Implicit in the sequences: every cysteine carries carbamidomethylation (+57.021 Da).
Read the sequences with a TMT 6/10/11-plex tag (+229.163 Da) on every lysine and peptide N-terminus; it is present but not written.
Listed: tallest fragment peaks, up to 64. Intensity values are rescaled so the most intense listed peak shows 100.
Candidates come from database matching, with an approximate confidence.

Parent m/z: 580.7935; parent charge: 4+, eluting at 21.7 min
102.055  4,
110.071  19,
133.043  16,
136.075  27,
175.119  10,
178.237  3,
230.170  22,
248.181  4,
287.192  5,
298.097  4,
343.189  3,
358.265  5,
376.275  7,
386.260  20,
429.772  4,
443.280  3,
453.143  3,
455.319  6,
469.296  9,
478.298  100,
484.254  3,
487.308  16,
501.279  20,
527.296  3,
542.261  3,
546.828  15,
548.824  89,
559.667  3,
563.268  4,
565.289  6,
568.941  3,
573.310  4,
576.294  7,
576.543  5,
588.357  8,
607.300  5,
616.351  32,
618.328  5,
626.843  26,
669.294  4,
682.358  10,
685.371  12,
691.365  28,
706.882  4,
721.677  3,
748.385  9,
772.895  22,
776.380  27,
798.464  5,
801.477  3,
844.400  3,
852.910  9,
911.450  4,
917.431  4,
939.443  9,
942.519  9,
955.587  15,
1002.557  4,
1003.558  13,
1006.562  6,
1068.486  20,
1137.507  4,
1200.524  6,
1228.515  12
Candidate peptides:
  GVTECYECHPKPTQR	99%
Modified residues: only the fixed ones
Elemental formula: C93[13C]8H160N26[15N]2O30S2
Theoretical neutral mass: 2319.1506 Da
Mass error: -2.4 ppm
Matched intensity: 74%
Cleavages seen: 12 of 14
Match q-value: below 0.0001
Source protein: SUMO-activating enzyme subunit 2 (UBA2, A0ABI7XL37)
Protein positions: 154-168
Order not fixed by the main ion series: P12-Q14
Fragment matches:
102.055  4 = imm. E,
110.071  19 = imm. H,
133.043  16 = imm. C(cam),
136.075  27 = imm. Y,
175.119  10 = y1,
178.237  3 = unknown,
230.170  22 = tag ion,
248.181  4 = unknown,
287.192  5 = b1,
298.097  4 = int CH,
343.189  3 = unknown,
358.265  5 = a2,
376.275  7 = unknown,
386.260  20 = b2,
429.772  4 = y5 2+,
443.280  3 = unknown,
453.143  3 = int ECY,
455.319  6 = int PK,
469.296  9 = b3-H2O,
478.298  100 = y6 2+,
484.254  3 = y4-NH3,
487.308  16 = b3,
501.279  20 = y4,
527.296  3 = unknown,
542.261  3 = unknown,
546.828  15 = y7 2+,
548.824  89 = unknown,
559.667  3 = unknown,
563.268  4 = unknown,
565.289  6 = unknown,
568.941  3 = y11 3+,
573.310  4 = unknown,
576.294  7 = parent-H2O 4+,
576.543  5 = parent-NH3 4+,
588.357  8 = a4,
607.300  5 = b11 3+,
616.351  32 = b4,
618.328  5 = y8-NH3 2+,
626.843  26 = y8 2+,
669.294  4 = unknown,
682.358  10 = y9-H2O 2+,
685.371  12 = unknown,
691.365  28 = y9 2+,
706.882  4 = unknown,
721.677  3 = unknown,
748.385  9 = a5,
772.895  22 = y10 2+,
776.380  27 = b5,
798.464  5 = unknown,
801.477  3 = unknown,
844.400  3 = y11-NH3 2+,
852.910  9 = y11 2+,
911.450  4 = a6,
917.431  4 = y12 2+,
939.443  9 = b6,
942.519  9 = unknown,
955.587  15 = y6,
1002.557  4 = unknown,
1003.558  13 = unknown,
1006.562  6 = unknown,
1068.486  20 = b7,
1137.507  4 = unknown,
1200.524  6 = a8,
1228.515  12 = b8

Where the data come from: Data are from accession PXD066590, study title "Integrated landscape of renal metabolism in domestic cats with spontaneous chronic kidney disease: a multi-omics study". The sample comes from Felis catus. Experimental condition: material: kidney medulla. Digested with trypsin. The instrument used was Orbitrap Fusion Lumos.